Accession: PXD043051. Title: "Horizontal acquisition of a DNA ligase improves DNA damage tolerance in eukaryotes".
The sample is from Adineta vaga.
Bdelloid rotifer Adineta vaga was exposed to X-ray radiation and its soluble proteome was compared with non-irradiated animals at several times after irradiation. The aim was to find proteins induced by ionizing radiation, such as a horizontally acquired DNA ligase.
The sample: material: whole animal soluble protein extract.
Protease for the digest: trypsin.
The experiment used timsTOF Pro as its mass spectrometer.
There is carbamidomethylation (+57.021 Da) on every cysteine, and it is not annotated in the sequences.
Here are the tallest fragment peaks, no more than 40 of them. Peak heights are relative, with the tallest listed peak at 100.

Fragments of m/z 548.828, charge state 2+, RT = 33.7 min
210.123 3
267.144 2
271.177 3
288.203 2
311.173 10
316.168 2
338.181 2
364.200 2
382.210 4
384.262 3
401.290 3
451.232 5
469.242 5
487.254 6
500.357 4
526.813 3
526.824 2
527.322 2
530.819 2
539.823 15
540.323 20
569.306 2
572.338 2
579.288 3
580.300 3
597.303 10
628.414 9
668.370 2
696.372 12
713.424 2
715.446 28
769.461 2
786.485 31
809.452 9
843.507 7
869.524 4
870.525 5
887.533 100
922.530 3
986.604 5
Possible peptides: no reliable match